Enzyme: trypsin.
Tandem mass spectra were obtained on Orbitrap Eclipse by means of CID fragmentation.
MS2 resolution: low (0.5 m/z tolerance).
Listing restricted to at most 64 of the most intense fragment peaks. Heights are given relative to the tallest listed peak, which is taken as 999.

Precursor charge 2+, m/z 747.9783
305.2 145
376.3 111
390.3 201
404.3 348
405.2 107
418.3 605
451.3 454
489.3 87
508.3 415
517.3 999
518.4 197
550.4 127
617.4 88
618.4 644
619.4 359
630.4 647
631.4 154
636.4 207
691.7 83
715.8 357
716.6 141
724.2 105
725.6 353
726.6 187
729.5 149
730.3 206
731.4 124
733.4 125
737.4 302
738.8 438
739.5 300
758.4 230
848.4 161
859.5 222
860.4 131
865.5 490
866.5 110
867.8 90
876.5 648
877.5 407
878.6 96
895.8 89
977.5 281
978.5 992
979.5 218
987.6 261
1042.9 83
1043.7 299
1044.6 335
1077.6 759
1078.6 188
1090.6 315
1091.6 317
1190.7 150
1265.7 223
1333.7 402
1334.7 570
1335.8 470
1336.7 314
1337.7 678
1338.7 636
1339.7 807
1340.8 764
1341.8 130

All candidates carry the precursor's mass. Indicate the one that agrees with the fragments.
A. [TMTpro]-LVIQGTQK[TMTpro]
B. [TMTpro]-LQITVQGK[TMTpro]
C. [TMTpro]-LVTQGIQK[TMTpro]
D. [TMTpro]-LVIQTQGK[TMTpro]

Candidate D, [TMTpro]-LVIQTQGK[TMTpro]. Matched b and y fragment ions: 11 for A, 8 for B, 9 for C and 15 for D.

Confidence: near certain
Annotation: 390.3 a1; 418.3 b1; 451.3 y1; 489.3 a2; 508.3 y2; 517.3 b2; 518.4 b2 isotope; 618.4 y3-H2O; 630.4 b3; 631.4 b3 isotope; 636.4 y3; 737.4 y4; 738.8 precursor-H2O++; 758.4 b4; 848.4 y5-NH3; 859.5 b5; 860.4 b5 isotope; 865.5 y5; 866.5 y5 isotope; 978.5 y6; 979.5 y6 isotope; 987.6 b6; 1044.6 b7; 1077.6 y7; 1078.6 y7 isotope